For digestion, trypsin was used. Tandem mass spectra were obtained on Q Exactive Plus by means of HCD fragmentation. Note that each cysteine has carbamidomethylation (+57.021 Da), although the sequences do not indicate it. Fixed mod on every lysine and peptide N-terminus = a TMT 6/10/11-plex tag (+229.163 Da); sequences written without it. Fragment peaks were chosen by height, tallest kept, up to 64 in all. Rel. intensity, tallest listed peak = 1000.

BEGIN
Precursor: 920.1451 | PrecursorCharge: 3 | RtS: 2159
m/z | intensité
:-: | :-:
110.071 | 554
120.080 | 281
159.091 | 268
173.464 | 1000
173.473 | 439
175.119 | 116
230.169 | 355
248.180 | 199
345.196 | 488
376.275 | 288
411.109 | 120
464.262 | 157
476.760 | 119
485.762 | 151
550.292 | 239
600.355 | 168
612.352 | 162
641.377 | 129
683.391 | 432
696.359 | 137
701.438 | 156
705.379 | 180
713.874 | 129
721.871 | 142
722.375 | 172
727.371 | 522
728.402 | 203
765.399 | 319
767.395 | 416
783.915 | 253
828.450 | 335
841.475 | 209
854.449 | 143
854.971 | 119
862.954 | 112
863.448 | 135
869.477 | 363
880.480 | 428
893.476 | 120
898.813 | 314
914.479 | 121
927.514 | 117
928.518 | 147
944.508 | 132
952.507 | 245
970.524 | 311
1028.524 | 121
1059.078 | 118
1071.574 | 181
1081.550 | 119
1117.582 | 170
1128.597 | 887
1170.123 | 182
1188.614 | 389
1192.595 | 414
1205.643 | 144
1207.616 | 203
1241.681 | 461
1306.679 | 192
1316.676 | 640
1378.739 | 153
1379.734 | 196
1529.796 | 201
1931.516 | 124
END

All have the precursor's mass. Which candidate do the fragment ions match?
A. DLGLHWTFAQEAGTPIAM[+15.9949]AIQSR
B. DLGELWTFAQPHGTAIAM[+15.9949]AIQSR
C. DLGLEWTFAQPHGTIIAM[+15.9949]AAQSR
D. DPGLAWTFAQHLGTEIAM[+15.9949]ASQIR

Choose D, DPGLAWTFAQHLGTEIAM[+15.9949]ASQIR. Matching the b and y ions to the spectrum gives 3 for A, 3 for B, 4 for C and 15 for D.

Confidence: firm
Identified fragments: 110.071 Imm-H, 120.080 Imm-F, 159.091 Imm-W, 175.119 y1+, 230.169 whole tag, 345.196 b1+, 612.352 b4+, 683.391 b5+, 721.871 y13++, 722.375 y13++ isotope, 727.371 b11++, 728.402 y7-CH4SO+, 783.915 b12++, 841.475 a6+, 862.954 b14++, 863.448 b14++ isotope, 869.477 b6+, 898.813 precursor-CH4SO+++, 914.479 precursor-NH3+++, 952.507 b7-H2O+, 970.524 b7+, 1071.574 y10-CH4SO+, 1117.582 b8+, 1128.597 y11-CH4SO+, 1188.614 b9+, 1192.595 y11+, 1207.616 y22++, 1241.681 y12-CH4SO+, 1316.676 b10+, 1378.739 y13-CH4SO+, 1379.734 y13-CH4SO+ isotope